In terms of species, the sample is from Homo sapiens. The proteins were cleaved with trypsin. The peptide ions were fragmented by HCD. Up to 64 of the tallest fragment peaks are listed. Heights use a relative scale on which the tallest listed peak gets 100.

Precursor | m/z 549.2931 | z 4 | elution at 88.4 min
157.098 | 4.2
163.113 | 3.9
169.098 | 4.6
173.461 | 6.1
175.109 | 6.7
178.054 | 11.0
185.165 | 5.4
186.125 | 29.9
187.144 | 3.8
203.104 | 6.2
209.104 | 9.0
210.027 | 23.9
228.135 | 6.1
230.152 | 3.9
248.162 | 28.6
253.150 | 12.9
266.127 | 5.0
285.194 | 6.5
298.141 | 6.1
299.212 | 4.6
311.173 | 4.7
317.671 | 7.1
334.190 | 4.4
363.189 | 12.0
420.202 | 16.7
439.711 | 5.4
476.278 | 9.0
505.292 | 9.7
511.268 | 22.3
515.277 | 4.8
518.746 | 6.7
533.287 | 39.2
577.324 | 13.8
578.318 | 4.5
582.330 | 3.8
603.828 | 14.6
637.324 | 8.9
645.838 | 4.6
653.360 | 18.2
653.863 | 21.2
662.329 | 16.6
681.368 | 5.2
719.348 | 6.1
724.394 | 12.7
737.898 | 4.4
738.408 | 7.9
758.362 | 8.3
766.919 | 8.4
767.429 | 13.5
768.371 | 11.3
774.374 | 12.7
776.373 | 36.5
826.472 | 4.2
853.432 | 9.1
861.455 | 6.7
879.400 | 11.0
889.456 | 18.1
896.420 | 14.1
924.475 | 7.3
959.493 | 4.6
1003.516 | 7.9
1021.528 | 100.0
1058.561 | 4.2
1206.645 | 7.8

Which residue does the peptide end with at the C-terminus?
Lysine, i.e. K.

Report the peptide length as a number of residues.
It has 22 residues.

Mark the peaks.
| m/z | ion |
|---|---|
| 1021.528 | y9 |
| 533.287 | b6 |
| 776.373 | b9 |
| 186.125 | internal-GK |
| 248.162 | y2 |
| 511.268 | y9^2 |
| 653.863 | y12^2 iso1 |
| 653.360 | y12^2 |
| 889.456 | b10 |
| 420.202 | b5 |
| 662.329 | b7 |
| 603.828 | y11^2 |
| 577.324 | y5 |
| 724.394 | y6 |
| 363.189 | y3 |
| 505.292 | a6 |
| 853.432 | y7 |
| 209.104 | b2 |
| 476.278 | y4 |
| 766.919 | y15^2 |
| 758.362 | b9-18 |
| 738.408 | y14^2 |
| 1003.516 | y9-18 |
| 1206.645 | y11 |
| 924.475 | y8 |
| 285.194 | internal-VGK |
| 228.135 | internal-GGL |
| 298.141 | internal-PAE |
| 719.348 | b8 |
| 266.127 | b3 |
| 515.277 | b6-18 |
| 169.098 | internal-PA |
| 578.318 | b13-18^2 |
| 157.098 | internal-VG |
| 230.152 | y2-18 |

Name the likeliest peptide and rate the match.
AHGPGLEGGLVGKPAEFTIDTK
Estimated probability: 99%

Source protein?
Filamin-B (FLNB, O75369), residues 1045 to 1066.